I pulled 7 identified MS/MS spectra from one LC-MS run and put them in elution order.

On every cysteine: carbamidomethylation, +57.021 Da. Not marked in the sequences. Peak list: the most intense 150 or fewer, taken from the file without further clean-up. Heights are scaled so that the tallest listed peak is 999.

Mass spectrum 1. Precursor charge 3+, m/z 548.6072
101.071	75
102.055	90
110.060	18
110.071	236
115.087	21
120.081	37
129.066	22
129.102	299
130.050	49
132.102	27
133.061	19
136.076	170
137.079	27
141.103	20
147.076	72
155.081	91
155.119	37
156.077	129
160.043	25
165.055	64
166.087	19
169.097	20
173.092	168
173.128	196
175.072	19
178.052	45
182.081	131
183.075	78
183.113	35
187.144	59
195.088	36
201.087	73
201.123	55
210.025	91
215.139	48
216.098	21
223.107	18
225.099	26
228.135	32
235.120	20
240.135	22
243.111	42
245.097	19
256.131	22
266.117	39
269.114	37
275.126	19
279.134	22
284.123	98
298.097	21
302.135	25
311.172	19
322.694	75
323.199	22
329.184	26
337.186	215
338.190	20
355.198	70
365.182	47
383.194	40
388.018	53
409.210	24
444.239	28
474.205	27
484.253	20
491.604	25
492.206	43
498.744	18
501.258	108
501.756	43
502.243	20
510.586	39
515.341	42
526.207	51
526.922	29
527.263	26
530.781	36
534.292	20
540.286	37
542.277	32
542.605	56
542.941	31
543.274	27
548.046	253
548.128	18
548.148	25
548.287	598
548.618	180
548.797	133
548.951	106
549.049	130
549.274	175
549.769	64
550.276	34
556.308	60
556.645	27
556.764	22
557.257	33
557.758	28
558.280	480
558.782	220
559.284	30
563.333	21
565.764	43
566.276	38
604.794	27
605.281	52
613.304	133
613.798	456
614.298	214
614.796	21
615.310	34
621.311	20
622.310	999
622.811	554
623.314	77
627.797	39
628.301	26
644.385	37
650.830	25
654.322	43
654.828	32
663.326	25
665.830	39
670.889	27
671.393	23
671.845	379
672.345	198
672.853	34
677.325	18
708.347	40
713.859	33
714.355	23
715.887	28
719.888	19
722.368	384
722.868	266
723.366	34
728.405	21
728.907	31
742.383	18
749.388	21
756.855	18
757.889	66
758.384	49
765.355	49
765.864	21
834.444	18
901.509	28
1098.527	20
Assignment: EATVQNNQDERRAL, secure
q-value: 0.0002
Peak annotations: imm Q (101.071), a1 (102.055), y1 (132.102), a2 (173.092), internal-TV-CO (173.128), b2-H2O (183.075), internal-TV-H2O (183.113), b2 (201.087), internal-TV (201.123), internal-VQ (228.135), internal-QN (243.111), b3-H2O (284.123), b3 (302.135), internal-TVQ-H2O (311.172), y5^2+ (322.694), internal-TVQ (329.184), b4-H2O (383.194), y7^2+ (444.239), y8^2+ (501.258), y8^2+ iso1 (501.756), y4 (515.341), prec-H2O^3+ (542.605), prec-H2O^3+ iso1 (542.941), prec-H2O^3+ iso2 (543.274), y9^2+ (558.280), y9^2+ iso1 (558.782), y9^2+ iso2 (559.284), y10-H2O^2+ (613.304), y10-NH3^2+ (613.798), y10-NH3^2+ iso1 (614.298), y10-NH3^2+ iso2 (614.796), y10^2+ (622.310), y10^2+ iso1 (622.811), y10^2+ iso2 (623.314), y5 (644.385), y11-NH3^2+ (663.326), y11^2+ (671.845), y11^2+ iso1 (672.345), y11^2+ iso2 (672.853), y12-NH3^2+ (713.859), y12-NH3^2+ iso1 (714.355), y12^2+ (722.368), y12^2+ iso1 (722.868), y12^2+ iso2 (723.366), y6-NH3 (742.383), b13^2+ (756.855), y13^2+ (757.889), y13^2+ iso1 (758.384), y9-NH3 (1098.527)

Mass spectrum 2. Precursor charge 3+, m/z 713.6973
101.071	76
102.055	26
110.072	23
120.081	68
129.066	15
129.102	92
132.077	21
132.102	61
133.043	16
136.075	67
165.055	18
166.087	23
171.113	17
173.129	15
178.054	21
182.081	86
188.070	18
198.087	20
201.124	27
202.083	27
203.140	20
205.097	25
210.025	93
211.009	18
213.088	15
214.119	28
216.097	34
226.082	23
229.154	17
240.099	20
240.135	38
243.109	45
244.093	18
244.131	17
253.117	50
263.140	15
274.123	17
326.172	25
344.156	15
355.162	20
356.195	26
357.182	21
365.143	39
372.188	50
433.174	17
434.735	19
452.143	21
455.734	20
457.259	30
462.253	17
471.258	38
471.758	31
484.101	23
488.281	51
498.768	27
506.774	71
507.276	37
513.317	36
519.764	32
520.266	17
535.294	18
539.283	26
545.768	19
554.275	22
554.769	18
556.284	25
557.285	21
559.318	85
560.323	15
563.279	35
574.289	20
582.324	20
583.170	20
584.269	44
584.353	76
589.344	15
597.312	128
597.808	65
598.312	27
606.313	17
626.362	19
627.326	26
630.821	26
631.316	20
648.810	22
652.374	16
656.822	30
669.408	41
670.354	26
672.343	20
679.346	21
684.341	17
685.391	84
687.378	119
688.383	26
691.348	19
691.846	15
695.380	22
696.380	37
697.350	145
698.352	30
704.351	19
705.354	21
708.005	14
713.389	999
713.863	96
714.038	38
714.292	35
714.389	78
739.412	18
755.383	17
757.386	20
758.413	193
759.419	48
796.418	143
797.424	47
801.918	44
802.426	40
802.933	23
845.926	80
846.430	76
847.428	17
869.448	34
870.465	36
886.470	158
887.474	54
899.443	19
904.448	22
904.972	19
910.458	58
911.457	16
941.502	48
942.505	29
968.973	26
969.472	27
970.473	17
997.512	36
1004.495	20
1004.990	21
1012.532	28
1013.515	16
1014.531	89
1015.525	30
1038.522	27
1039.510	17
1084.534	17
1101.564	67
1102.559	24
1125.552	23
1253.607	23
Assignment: KENPDIVNQSQQAQAREAL, secure
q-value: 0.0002
Peak annotations: imm Q (101.071), imm E (102.055), y1 (132.102), internal-QS-H2O (198.087), y2 (203.140), internal-PD (213.088), internal-VN (214.119), internal-QS (216.097), internal-EN-H2O (226.082), b2-H2O (240.135), internal-NQ (243.109), internal-EN (244.093), internal-PDI (326.172), internal-QSQ (344.156), b3-NH3 (355.162), b3 (372.188), y8-H2O^2+ (434.735), b8^2+ (455.734), y4-NH3 (471.258), y4 (488.281), y9-H2O^2+ (498.768), b9^2+ (519.764), b9^2+ iso1 (520.266), internal-PDIVN (539.283), b10-H2O^2+ (554.275), b10-NH3^2+ (554.769), y5 (559.318), y5 iso1 (560.323), b10^2+ (563.279), b5 (584.269), y11-H2O^2+ (606.313), y6-NH3 (670.354), b6-H2O (679.346), y6 (687.378), y6 iso1 (688.383), b6 (697.350), b6 iso1 (698.352), y7 (758.413), y7 iso1 (759.419), b7 (796.418), b7 iso1 (797.424), y8-NH3 (869.448), y8 (886.470), y8 iso1 (887.474), b16^2+ (904.448), b8 (910.458), b8 iso1 (911.457), b17^2+ (968.973), b17^2+ iso1 (969.472), y9-NH3 (997.512), b18^2+ (1004.495), b18^2+ iso1 (1004.990), y9 (1014.531), b9 (1038.522), y10-NH3 (1084.534), y10 (1101.564), y10 iso1 (1102.559), b10 (1125.552), b11 (1253.607)

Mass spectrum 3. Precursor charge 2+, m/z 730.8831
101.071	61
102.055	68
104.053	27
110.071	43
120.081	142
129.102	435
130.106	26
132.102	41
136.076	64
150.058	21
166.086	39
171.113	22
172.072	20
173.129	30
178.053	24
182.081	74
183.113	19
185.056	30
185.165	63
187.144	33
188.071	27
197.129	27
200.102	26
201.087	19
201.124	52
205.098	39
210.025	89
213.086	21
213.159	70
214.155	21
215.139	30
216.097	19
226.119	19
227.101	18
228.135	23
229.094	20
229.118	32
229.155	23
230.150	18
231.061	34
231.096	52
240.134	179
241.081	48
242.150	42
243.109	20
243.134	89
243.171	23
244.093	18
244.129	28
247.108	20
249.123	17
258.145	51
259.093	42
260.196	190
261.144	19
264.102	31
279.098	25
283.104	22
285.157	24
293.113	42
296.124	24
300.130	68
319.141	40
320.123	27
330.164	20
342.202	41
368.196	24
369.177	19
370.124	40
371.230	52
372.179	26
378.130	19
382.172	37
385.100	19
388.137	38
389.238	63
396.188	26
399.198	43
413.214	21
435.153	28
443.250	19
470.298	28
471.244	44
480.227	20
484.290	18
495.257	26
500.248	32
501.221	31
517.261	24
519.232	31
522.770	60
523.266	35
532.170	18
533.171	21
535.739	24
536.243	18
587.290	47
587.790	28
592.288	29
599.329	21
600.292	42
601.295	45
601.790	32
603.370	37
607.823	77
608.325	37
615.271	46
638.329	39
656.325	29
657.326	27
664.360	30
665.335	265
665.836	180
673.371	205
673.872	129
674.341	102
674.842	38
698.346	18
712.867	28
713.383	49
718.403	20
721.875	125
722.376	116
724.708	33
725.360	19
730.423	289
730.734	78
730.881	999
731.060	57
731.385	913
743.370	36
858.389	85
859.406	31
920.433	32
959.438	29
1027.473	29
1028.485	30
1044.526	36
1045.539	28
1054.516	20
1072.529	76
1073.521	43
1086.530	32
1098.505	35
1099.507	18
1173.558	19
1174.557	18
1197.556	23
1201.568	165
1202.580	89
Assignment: DLRDDKDTIEKL, secure
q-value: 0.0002
Peak annotations: imm E (102.055), y1 (132.102), a2 (201.124), b2 (229.118), y2-NH3 (243.171), y2 (260.196), internal-DTI (330.164), b3-NH3 (368.196), y3-H2O (371.230), y3 (389.238), b8^2+ (480.227), b4 (500.248), b10-H2O^2+ (592.288), b10^2+ (601.295), y5 (603.370), y10-H2O^2+ (607.823), y10-H2O^2+ iso1 (608.325), b5 (615.271), b11-H2O^2+ (656.325), y11-H2O^2+ (664.360), b11^2+ (665.335), b11^2+ iso1 (665.836), y11^2+ (673.371), y11^2+ iso1 (673.872), y6 (718.403), prec-H2O^2+ (721.875), prec-H2O^2+ iso1 (722.376), b6-H2O (725.360), prec^2+ (730.881), prec^2+ iso1 (731.385), b6 (743.370), b7 (858.389), b8 (959.438), a9 (1044.526), b9-H2O (1054.516), b9 (1072.529), b10 (1201.568), b10 iso1 (1202.580)

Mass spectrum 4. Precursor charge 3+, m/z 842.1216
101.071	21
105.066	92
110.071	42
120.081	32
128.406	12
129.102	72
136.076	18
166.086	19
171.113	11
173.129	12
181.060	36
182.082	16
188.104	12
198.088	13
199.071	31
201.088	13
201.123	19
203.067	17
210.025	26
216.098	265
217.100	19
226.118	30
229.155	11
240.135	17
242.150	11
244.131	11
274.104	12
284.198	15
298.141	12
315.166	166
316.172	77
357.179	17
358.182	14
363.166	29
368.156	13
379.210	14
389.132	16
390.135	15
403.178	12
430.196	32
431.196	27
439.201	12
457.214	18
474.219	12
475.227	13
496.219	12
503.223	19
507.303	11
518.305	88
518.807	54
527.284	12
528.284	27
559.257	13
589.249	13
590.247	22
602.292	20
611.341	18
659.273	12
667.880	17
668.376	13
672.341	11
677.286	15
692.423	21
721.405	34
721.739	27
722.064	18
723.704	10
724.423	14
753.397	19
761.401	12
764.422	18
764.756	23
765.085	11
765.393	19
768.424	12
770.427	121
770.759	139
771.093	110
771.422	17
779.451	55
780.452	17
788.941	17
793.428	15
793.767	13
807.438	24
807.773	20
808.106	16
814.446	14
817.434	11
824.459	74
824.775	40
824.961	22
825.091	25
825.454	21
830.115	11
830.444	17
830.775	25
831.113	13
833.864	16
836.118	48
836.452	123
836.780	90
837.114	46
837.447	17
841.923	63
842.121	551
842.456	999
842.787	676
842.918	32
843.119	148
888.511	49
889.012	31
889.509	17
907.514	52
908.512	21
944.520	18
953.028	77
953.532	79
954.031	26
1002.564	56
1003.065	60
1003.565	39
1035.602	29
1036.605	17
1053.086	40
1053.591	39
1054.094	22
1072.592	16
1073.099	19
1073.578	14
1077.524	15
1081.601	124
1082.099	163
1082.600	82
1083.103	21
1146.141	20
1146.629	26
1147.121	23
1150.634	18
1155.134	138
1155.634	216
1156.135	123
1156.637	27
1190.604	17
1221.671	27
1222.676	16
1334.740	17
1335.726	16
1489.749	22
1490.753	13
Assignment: SQFGTVEKAEIIADKQSGKKRGF, secure
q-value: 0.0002
Peak annotations: imm Q (101.071), imm F (120.081), y1 (166.086), internal-TV-CO (173.129), a2 (188.104), b2-H2O (198.088), b2-NH3 (199.071), internal-AE (201.088), internal-TV (201.123), b2 (216.098), b2 iso1 (217.100), internal-DK (244.131), internal-ADK (315.166), internal-ADK iso1 (316.172), b3 (363.166), y3 (379.210), b5-H2O (503.223), y4 (507.303), y9^2+ (518.305), y9^2+ iso1 (518.807), b6-H2O (602.292), y11^2+ (611.341), y12^2+ (667.880), y12^2+ iso1 (668.376), y6 (692.423), y20^3+ (721.405), y20^3+ iso1 (721.739), y13^2+ (724.423), y21^3+ (770.427), y21^3+ iso1 (770.759), y21^3+ iso2 (771.093), y21^3+ iso3 (771.422), y7 (779.451), y7 iso1 (780.452), y14^2+ (788.941), y15^2+ (824.459), y15^2+ iso1 (824.961), prec-H2O^3+ (836.118), prec-NH3^3+ (836.452), prec-NH3^3+ iso1 (836.780), prec-NH3^3+ iso2 (837.114), prec-NH3^3+ iso3 (837.447), prec^3+ (842.121), prec^3+ iso1 (842.456), prec^3+ iso2 (842.787), prec^3+ iso3 (843.119), y16^2+ (888.511), y16^2+ iso1 (889.012), y16^2+ iso2 (889.509), y8 (907.514), y8 iso1 (908.512), y17-NH3^2+ (944.520), y17^2+ (953.028), y17^2+ iso1 (953.532), y17^2+ iso2 (954.031), y18^2+ (1002.564), y18^2+ iso1 (1003.065), y18^2+ iso2 (1003.565), y9 (1035.602), y9 iso1 (1036.605), y19^2+ (1053.086), y19^2+ iso1 (1053.591), y19^2+ iso2 (1054.094), y20-H2O^2+ (1072.592), y20-H2O^2+ iso1 (1073.099), b20^2+ (1073.578), b10 (1077.524), y20^2+ (1081.601), y20^2+ iso1 (1082.099), y20^2+ iso2 (1082.600), y20^2+ iso3 (1083.103), y21-H2O^2+ (1146.141), y21-NH3^2+ (1146.629), y21-NH3^2+ iso1 (1147.121), y10 (1150.634), y21^2+ (1155.134), y21^2+ iso1 (1155.634), y21^2+ iso2 (1156.135), y21^2+ iso3 (1156.637), b11 (1190.604), y11 (1221.671), y11 iso1 (1222.676), y12 (1334.740), b14 (1489.749), b14 iso1 (1490.753)

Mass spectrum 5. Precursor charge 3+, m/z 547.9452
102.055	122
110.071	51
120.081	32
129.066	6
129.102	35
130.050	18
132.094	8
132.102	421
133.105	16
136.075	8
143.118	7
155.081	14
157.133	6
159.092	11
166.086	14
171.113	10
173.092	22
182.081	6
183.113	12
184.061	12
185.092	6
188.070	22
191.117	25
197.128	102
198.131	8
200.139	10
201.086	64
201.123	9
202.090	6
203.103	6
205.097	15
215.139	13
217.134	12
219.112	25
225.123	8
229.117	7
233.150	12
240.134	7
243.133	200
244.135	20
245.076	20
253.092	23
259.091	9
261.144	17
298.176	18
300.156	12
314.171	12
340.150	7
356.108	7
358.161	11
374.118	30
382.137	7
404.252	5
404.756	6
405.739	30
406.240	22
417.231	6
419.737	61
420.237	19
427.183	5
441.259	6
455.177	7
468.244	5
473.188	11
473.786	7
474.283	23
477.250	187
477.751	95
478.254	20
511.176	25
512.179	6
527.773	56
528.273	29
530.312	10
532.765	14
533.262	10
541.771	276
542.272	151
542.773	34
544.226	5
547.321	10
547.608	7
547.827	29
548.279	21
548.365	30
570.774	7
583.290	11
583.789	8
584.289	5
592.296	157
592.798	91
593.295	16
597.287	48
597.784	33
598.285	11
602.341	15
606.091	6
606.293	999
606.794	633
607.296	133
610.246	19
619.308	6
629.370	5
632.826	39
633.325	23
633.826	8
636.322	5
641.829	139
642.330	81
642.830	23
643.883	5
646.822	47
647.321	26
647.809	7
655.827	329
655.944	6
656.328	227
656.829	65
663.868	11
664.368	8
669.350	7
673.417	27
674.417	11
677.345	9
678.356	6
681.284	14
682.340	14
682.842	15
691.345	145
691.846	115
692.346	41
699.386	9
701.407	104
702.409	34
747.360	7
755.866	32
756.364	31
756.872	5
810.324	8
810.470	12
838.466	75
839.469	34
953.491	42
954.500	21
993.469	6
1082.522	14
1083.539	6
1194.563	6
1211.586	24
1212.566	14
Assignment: AFVRQVHDEEVAEL, secure
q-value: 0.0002
Peak annotations: imm E (102.055), imm H (110.071), imm F (120.081), y1 (132.102), y1 iso1 (133.105), internal-VA-CO (143.118), internal-VA (171.113), internal-AE-CO (173.092), a2 (191.117), internal-AE (201.086), internal-EV-CO (201.123), internal-AE iso1 (202.090), b2 (219.112), internal-EV (229.117), y2-H2O (243.133), y2-H2O iso1 (244.135), internal-DE (245.076), internal-HD (253.092), internal-EE (259.091), y2 (261.144), internal-EVA (300.156), y3-H2O (314.171), internal-EEV-H2O (340.150), internal-DEE-H2O (356.108), internal-EEV (358.161), internal-DEE (374.118), internal-HDE (382.137), b7^2+ (419.737), b7^2+ iso1 (420.237), b8-H2O^2+ (468.244), internal-DEEV (473.188), b4 (474.283), b8^2+ (477.250), b8^2+ iso1 (477.751), b8^2+ iso2 (478.254), internal-HDEE (511.176), internal-HDEE iso1 (512.179), b9-H2O^2+ (532.765), b9-H2O^2+ iso1 (533.262), b9^2+ (541.771), b9^2+ iso1 (542.272), b9^2+ iso2 (542.773), b10-H2O^2+ (597.287), b10-H2O^2+ iso1 (597.784), b10-H2O^2+ iso2 (598.285), b5 (602.341), b10^2+ (606.293), b10^2+ iso1 (606.794), b10^2+ iso2 (607.296), b11-H2O^2+ (646.822), b11-H2O^2+ iso1 (647.321), b11^2+ (655.827), b11^2+ iso1 (656.328), b11^2+ iso2 (656.829), a6 (673.417), a6 iso1 (674.417), b12-H2O^2+ (682.340), b12-H2O^2+ iso1 (682.842), b12^2+ (691.345), b12^2+ iso1 (691.846), b12^2+ iso2 (692.346), b6 (701.407), b6 iso1 (702.409), b13-NH3^2+ (747.360), b13^2+ (755.866), b13^2+ iso1 (756.364), b13^2+ iso2 (756.872), a7 (810.470), b7 (838.466), b7 iso1 (839.469), b8 (953.491), b8 iso1 (954.500), b10 (1211.586)

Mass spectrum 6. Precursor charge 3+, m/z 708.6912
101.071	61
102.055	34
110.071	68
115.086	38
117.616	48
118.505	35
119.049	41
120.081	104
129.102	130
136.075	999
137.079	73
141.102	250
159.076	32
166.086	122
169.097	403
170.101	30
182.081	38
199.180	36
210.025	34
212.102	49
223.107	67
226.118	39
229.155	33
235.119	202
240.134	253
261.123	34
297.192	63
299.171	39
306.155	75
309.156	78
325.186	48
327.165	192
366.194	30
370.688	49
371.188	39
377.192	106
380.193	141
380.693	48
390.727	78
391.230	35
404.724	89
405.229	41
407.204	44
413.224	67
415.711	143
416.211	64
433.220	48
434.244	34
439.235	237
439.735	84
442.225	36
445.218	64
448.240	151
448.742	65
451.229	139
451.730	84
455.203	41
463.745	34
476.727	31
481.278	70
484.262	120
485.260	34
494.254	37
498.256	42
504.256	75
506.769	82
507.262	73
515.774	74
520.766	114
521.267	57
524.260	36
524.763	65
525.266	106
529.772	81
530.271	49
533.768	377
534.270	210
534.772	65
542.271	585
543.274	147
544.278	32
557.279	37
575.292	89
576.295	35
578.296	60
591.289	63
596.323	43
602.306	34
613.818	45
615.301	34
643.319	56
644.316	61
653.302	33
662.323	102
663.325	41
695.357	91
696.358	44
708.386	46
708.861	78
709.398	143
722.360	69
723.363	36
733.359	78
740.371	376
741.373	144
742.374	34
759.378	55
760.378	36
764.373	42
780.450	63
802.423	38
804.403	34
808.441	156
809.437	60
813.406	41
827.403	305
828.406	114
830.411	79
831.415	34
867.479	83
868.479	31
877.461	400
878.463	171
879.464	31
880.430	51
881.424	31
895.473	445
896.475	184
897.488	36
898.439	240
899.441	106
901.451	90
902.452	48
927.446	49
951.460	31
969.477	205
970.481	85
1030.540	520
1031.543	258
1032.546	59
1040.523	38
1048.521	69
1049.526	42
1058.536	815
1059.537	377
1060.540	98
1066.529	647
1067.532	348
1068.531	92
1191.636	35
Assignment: GAQRAPGGLSYPAASPTPHAAF, secure
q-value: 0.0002
Peak annotations: a2 (101.071), imm H (110.071), imm F (120.081), imm Y (136.075), imm Y iso1 (137.079), internal-AP-CO (141.102), internal-AS (159.076), y1 (166.086), internal-AP (169.097), internal-AP iso1 (170.101), internal-PGG (212.102), internal-APG (226.118), internal-PH (235.119), internal-PAA (240.134), internal-YP (261.123), internal-PHA (306.155), internal-PGGL (325.186), internal-PAAS (327.165), y7^2+ (370.688), y7^2+ iso1 (371.188), internal-PHAA (377.192), b9^2+ (404.724), b9^2+ iso1 (405.229), internal-TPHA (407.204), b4 (413.224), internal-PTPH (433.220), b10-H2O^2+ (439.235), b10-H2O^2+ iso1 (439.735), y4 (445.218), b10^2+ (448.240), b10^2+ iso1 (448.742), b5 (484.262), internal-PTPHA (504.256), b11-H2O^2+ (520.766), b11-H2O^2+ iso1 (521.267), y11-H2O^2+ (524.763), internal-PAASPT (525.266), b11^2+ (529.772), b11^2+ iso1 (530.271), y11^2+ (533.768), y11^2+ iso1 (534.270), y11^2+ iso2 (534.772), y5 (542.271), y5 iso1 (543.274), y5 iso2 (544.278), internal-PTPHAA (575.292), internal-PTPHAA iso1 (576.295), b12^2+ (578.296), b13^2+ (613.818), y12^2+ (615.301), y6 (643.319), b8 (695.357), b8 iso1 (696.358), y7-H2O (722.360), y7-H2O iso1 (723.363), y7 (740.371), y7 iso1 (741.373), y7 iso2 (742.374), a9 (780.450), b9 (808.441), b9 iso1 (809.437), y8 (827.403), y8 iso1 (828.406), a10 (867.479), a10 iso1 (868.479), b10-H2O (877.461), b10-H2O iso1 (878.463), b10-H2O iso2 (879.464), y9-H2O (880.430), b10 (895.473), b10 iso1 (896.475), y9 (898.439), y9 iso1 (899.441), y10-H2O (951.460), y10 (969.477), y10 iso1 (970.481), a11 (1030.540), a11 iso1 (1031.543), a11 iso2 (1032.546), b11-H2O (1040.523), y11-H2O (1048.521), y11-H2O iso1 (1049.526), b11 (1058.536), b11 iso1 (1059.537), b11 iso2 (1060.540), y11 (1066.529), y11 iso1 (1067.532), y11 iso2 (1068.531)

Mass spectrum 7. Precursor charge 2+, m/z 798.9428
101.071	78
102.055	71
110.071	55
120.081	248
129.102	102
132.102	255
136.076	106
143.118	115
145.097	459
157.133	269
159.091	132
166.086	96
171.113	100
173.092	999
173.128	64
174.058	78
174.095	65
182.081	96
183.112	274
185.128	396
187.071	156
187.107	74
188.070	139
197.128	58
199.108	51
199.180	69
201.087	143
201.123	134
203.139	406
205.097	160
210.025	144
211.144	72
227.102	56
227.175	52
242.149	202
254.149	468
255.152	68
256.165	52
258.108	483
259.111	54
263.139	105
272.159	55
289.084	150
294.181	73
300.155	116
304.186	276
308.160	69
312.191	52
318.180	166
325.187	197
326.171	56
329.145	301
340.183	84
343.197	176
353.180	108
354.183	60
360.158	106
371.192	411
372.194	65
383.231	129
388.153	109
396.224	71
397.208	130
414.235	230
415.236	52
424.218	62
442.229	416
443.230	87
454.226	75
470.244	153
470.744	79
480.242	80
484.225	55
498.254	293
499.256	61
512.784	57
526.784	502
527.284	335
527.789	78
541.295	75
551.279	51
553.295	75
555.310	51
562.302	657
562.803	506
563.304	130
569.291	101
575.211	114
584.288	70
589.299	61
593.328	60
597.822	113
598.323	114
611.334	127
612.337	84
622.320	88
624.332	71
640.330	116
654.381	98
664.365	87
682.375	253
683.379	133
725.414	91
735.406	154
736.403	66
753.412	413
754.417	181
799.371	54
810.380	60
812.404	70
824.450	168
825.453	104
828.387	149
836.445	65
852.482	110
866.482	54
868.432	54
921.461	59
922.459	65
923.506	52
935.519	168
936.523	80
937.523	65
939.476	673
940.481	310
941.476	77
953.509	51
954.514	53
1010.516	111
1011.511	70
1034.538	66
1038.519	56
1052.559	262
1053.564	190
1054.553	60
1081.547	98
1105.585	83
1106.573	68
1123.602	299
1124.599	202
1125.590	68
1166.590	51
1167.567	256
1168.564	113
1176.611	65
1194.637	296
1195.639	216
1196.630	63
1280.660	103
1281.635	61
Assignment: LAGEAPTLADLAAVTAL, secure
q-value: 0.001
Peak annotations: imm E (102.055), y1 (132.102), a2 (157.133), b2 (185.128), y2 (203.139), b3 (242.149), internal-AVT-H2O (254.149), internal-AVT-H2O iso1 (255.152), internal-LAA (256.165), internal-AGE (258.108), internal-AGE iso1 (259.111), internal-AVT (272.159), internal-PTL-H2O (294.181), internal-LAD (300.155), y3 (304.186), internal-PTL (312.191), internal-AGEA (329.145), a4 (343.197), b4-H2O (353.180), b4 (371.192), b4 iso1 (372.194), internal-APTL (383.231), a5 (414.235), a5 iso1 (415.236), b5-H2O (424.218), b5 (442.229), b5 iso1 (443.230), internal-PTLAD (498.254), internal-PTLAD iso1 (499.256), internal-PTLADL (611.334), a7 (612.337), b7-H2O (622.320), b7 (640.330), a8 (725.414), b8-H2O (735.406), b8-H2O iso1 (736.403), b8 (753.412), b8 iso1 (754.417), b9 (824.450), b9 iso1 (825.453), b10-H2O (921.461), b10-H2O iso1 (922.459), b10 (939.476), b10 iso1 (940.481), b11 (1052.559), b11 iso1 (1053.564), b12-H2O (1105.585), b12 (1123.602), b12 iso1 (1124.599), b13 (1194.637), b13 iso1 (1195.639)

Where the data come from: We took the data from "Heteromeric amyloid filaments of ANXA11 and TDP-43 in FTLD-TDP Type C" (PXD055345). This sample is of Homo sapiens origin. Sample conditions: material: prefrontal cortex, sarkosyl-insoluble filament extract; clinical group: FTLD-TDP type C; extract: sarkosyl-insoluble, chymotrypsin digest; fraction: 1. Digestion: chymotrypsin. Fragmentation was carried out by HCD, with Q Exactive Plus as the instrument.